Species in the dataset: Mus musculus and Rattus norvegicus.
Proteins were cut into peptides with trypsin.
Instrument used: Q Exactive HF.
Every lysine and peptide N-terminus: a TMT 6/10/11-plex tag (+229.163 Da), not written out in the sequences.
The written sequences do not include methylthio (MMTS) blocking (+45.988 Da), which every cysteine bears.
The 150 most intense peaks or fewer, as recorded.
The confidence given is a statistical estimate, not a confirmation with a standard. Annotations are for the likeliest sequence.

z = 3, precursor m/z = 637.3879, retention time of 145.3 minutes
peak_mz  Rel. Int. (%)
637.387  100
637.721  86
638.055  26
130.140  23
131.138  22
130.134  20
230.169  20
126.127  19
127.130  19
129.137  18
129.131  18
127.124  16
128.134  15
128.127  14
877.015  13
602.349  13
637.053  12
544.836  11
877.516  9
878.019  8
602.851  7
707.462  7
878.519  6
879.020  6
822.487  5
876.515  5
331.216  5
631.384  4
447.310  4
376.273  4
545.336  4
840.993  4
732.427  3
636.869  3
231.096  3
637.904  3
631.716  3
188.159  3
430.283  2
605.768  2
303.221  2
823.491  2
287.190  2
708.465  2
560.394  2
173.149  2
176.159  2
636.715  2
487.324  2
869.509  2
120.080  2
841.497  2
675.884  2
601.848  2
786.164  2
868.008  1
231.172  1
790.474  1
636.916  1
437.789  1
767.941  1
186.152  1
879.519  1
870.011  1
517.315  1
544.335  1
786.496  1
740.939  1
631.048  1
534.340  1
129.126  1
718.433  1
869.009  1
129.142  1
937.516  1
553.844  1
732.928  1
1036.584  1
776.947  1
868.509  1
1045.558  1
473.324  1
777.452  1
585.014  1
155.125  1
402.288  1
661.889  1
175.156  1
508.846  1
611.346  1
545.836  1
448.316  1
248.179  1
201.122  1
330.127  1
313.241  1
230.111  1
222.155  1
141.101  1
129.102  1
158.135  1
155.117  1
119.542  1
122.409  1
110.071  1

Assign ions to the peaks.
120.080 imm(F), 126.127 tag reporter, 127.124 tag reporter, 127.130 tag reporter, 128.127 tag reporter, 128.134 tag reporter, 129.126 tag reporter, 129.131 tag reporter, 129.137 tag reporter, 129.142 tag reporter, 130.134 tag reporter, 130.140 tag reporter, 131.138 tag reporter, 230.169 cleaved tag, 231.172 cleaved tag M+1, 303.221 a1, 330.127 int. VDD, 331.216 b1, 376.273 y1, 402.288 a2, 430.283 b2, 437.789 b4++, 447.310 y2, 448.316 y2 M+1, 487.324 b5++, 517.315 b3, 544.836 b6++, 545.336 b6++ M+1, 545.836 b6++ M+2, 560.394 y3, 602.349 b7++, 602.851 b7++ M+1, 631.384 p-H2O+++, 631.716 p-H2O+++ M+1, 637.387 p+++, 637.721 p+++ M+1, 638.055 p+++ M+2, 675.884 b8++, 707.462 y4, 708.465 y4 M+1, 732.427 b9++, 732.928 b9++ M+1, 740.939 y9++, 767.941 b10++, 790.474 y10++, 822.487 y5, 823.491 y5 M+1, 937.516 y6, 1036.584 y7

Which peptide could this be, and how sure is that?
#1 TVSKVDDFLAK: 99%

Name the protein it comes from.
6-phosphogluconate dehydrogenase, decarboxylating (Pgd, P85968, Rattus norvegicus), residues 35 to 45 (shared; other genes: 2).

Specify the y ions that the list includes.
y1, y2, y3, y4, y5, y6, y7, y9 and y10.